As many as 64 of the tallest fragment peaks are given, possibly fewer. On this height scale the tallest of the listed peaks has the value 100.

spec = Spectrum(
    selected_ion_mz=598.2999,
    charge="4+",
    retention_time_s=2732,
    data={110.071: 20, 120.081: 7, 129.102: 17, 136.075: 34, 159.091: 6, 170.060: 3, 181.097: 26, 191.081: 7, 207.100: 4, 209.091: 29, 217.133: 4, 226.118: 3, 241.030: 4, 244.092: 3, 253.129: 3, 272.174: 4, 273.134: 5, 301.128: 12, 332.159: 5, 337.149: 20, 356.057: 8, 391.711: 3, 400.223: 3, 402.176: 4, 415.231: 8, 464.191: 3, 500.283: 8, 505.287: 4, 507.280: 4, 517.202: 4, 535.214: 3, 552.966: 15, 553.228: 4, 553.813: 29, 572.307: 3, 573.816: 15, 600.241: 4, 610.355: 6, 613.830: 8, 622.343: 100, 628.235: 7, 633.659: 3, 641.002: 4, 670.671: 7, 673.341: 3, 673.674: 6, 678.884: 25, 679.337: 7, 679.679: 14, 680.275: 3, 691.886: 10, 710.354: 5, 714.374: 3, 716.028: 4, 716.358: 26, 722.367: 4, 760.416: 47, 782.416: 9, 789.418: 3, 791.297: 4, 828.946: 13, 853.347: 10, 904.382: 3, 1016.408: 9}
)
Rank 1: EPQDTYHYLPFSLPHRRPH
Probability: 99%
Elemental formula: C110H156N32O29
Theoretical neutral mass: 2389.1716 Da
Error: -0.5 ppm
Intensity explained: 64%
Bonds covered: 9 of 18
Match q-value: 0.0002
From protein: Clusterin (CLU, P10909)
Protein positions: 199-217
Residues the ladder does not order: E1-D4, T5-Y6, S12-L13, P14-R17, P18-H19
Annotated peaks: y2 253.129, y6++ 400.223, y8++ 500.283, y9++ 573.816, y10++ 622.343, y10+++ 415.231, y11++ 678.884, y12++ 760.416, y12+++ 507.280, y13++ 828.946, y13+++ 552.966, y15+++ 641.002, y6-NH3 782.416, y6-NH3++ 391.711, y10-NH3++ 613.830, b2-H2O 209.091, b3-H2O 337.149, b5-H2O 553.228, b7-H2O 853.347, b8-H2O 1016.408, int(PQ) 226.118, int(QD) 244.092, int(YH-CO) 273.134, int(YH) 301.128, int(PFS) 332.159, int(TYH) 402.176, int(YHY) 464.191, int(DTYH) 517.202, immonium H 110.071, immonium F 120.081, immonium Y 136.075

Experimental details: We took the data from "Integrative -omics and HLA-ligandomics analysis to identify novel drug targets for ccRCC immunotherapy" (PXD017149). The material is from Homo sapiens. Experimental condition: material: tumor tissue; clinical group: clear cell renal cell carcinoma; extract: HLA class II peptides (Tü39 and L243 immunoprecipitation). These are peptides measured without any protease digest. Instrument: LTQ Orbitrap, HCD.